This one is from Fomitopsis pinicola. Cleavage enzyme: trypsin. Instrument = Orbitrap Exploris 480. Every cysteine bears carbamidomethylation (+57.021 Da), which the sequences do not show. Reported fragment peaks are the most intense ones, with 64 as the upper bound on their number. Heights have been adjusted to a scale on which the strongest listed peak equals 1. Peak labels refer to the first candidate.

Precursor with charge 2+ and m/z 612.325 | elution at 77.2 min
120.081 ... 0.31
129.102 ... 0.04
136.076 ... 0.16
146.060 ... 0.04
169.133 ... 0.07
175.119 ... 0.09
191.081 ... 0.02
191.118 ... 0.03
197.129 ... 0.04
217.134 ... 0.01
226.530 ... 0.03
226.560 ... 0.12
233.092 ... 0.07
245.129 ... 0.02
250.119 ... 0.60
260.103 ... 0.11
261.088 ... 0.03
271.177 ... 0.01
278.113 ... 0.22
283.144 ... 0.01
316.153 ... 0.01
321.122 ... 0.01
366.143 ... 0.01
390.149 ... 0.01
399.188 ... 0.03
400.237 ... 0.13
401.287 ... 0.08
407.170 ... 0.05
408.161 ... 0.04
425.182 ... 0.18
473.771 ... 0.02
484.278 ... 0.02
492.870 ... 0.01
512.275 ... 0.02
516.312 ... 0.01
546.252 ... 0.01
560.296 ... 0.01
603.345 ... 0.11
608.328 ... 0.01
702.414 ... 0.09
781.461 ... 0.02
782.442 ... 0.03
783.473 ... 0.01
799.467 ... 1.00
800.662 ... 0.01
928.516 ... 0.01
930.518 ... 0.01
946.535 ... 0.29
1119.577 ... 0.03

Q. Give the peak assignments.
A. 175.12 is y1; 401.29 is y3; 516.31 is y4; 603.35 is y5; 702.41 is y6; 799.47 is y7; 400.24 is y7++; 946.54 is y8; 473.77 is y8++; 278.11 is b2; 425.18 is b3; 271.18 is y2-NH3; 781.46 is y7-H2O; 782.44 is y7-NH3; 928.52 is y8-H2O; 260.10 is b2-H2O; 261.09 is b2-NH3; 407.17 is b3-H2O; 250.12 is a2; 169.13 is internal PV-CO; 197.13 is internal PV; 217.13 is internal FP-CO; 245.13 is internal FP; 399.19 is internal PVSD; 512.28 is internal PVSDI; 120.08 is immonium F; 136.08 is immonium Y

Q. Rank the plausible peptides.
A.
  NYFPVSDILR, secure, 99%

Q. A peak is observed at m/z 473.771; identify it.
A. m/z: 473.771 | Ion: y8++ | Description: the last 8 residues (FPVSDILR), charge 2+